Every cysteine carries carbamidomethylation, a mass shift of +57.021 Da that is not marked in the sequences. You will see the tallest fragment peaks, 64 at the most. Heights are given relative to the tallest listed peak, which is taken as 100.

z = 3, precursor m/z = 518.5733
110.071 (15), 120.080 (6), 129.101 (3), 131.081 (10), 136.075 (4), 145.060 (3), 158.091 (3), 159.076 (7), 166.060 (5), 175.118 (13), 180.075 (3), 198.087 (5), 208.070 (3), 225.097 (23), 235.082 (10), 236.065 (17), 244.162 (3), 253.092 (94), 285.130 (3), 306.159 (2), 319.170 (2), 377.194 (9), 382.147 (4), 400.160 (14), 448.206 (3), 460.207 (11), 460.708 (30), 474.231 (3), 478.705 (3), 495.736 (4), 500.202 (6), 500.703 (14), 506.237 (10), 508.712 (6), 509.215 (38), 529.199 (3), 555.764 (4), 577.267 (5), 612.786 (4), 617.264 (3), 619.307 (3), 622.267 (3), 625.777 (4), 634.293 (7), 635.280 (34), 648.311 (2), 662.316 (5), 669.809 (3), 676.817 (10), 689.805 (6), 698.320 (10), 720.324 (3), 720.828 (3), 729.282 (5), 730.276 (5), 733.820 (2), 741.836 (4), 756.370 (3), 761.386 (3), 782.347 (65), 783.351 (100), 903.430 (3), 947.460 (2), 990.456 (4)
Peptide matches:
1. ASGANYSFHK(carb)ESGR, probability 0.90
Formula: C65H96N22O23
Monoisotopic mass: 1552.7019 Da
Precursor error: -2.4 ppm
Matched intensity: 18%
Cleavages seen: 12 of 13
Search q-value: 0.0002
Neutral mass: 1552.698 Da
Peaks accounted for: 110.071 -> H immonium; 120.080 -> F immonium; 131.081 -> a2; 136.075 -> Y immonium; 158.091 -> y1-NH3; 159.076 -> b2; 175.118 -> y1; 198.087 -> b3-H2O; 319.170 -> y3; 448.206 -> y4; 495.736 -> y8 2+; 577.267 -> y9 2+; 619.307 -> y5; 625.777 -> y10-NH3 2+; 634.293 -> y10 2+; 669.809 -> y11 2+; 689.805 -> y12-NH3 2+; 698.320 -> y12 2+; 741.836 -> y13 2+; 756.370 -> y6; 903.430 -> y7; 990.456 -> y8

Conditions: The sample under study is from Homo sapiens. The sample: material: colon biopsy tissue; clinical group: severe ulcerative colitis; treatment: none (no infliximab history). Digestion was done with trypsin. Instrument: Orbitrap Exploris 480, HCD.